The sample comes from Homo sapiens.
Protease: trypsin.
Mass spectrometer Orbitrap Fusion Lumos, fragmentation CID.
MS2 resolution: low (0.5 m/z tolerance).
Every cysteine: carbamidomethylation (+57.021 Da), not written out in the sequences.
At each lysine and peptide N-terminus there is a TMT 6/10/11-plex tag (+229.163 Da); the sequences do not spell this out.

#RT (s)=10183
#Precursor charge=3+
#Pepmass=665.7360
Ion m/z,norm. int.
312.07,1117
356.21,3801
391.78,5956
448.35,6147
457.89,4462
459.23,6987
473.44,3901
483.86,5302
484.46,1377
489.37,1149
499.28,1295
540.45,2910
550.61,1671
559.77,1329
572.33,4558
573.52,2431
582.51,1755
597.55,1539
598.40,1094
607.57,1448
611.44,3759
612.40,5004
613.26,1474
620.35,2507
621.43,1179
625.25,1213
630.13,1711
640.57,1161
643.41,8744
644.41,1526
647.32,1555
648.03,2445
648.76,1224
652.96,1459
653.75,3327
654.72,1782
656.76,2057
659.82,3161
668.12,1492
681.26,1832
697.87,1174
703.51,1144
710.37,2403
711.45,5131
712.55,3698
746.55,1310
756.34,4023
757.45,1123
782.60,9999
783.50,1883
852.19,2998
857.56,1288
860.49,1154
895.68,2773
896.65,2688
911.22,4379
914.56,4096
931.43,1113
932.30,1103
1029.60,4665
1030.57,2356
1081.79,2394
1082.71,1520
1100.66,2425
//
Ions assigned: 312.07 -> y2 | 459.23 -> y3 | 572.33 -> y4 | 643.41 -> y5 | 756.34 -> y6 | 857.56 -> y7 | 914.56 -> y8 | 457.89 -> y8(2+) | 1029.60 -> y9 | 1100.66 -> y10 | 607.57 -> y11(2+) | 499.28 -> b3 | 612.40 -> b4 | 711.45 -> b5 | 782.60 -> b6 | 895.68 -> b7 | 483.86 -> b8(2+) | 1081.79 -> b9 | 620.35 -> b11(2+) | 911.22 -> b16(2+) | 611.44 -> b11-H2O(2+) | 668.12 -> b12-H2O(2+) | 703.51 -> b13-H2O(2+) | 659.82 -> precursor-H2O(3+) | 613.26 -> b4+i | 644.41 -> y5+i | 757.45 -> y6+i | 783.50 -> b6+i | 1030.57 -> y9+i | 1082.71 -> b9+i
Interpretation: GIVLVALADGTLAIFHR, 99%
Formula: C90[13C]4H156N23[15N]O23
Precursor mass error: -0.9 ppm
Bonds covered: 14 of 16
Protein's organism: Homo sapiens
Order not shown by the fragments: G1-V3